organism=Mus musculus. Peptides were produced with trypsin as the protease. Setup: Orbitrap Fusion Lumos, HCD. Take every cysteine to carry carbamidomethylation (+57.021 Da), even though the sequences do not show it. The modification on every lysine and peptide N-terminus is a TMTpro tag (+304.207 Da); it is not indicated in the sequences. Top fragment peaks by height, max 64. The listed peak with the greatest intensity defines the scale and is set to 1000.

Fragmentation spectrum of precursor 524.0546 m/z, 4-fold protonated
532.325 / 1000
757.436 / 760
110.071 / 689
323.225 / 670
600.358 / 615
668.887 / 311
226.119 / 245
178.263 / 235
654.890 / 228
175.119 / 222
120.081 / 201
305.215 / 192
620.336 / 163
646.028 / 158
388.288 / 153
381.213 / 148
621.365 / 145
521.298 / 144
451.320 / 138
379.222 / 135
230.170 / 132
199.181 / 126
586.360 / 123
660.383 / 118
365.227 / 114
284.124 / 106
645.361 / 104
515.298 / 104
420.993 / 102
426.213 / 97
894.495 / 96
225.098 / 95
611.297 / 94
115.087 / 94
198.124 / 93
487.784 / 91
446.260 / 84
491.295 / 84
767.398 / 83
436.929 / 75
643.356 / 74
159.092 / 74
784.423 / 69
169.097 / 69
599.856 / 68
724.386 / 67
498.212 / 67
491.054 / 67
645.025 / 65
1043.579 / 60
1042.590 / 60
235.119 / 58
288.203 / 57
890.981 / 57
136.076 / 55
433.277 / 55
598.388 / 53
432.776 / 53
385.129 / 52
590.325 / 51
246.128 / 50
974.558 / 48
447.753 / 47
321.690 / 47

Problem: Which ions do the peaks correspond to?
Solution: 110.071 = imm(H); 120.081 = imm(F); 159.092 = imm(W); 175.119 = y1; 198.124 = internal PQ-CO; 226.119 = internal PQ; 235.119 = internal HP; 288.203 = y2; 305.215 = whole tag; 379.222 = y6++; 446.260 = b5+++; 447.753 = y7++; 491.295 = b1; 515.298 = y4-NH3; 521.298 = b7+++; 532.325 = y4; 600.358 = b4++; 620.336 = b2; 643.356 = y5-NH3; 660.383 = y5; 668.887 = b5++; 757.436 = y6; 767.398 = b3; 894.495 = y7

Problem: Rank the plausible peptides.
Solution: WEFKHPQPFLR
Confidence: 99%
Other possibilities: none close

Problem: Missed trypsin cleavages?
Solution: The count is 1, after K4.

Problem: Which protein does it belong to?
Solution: Bifunctional glutamate/proline--tRNA ligase (Eprs1, Q8CGC7), residues 1153 to 1163.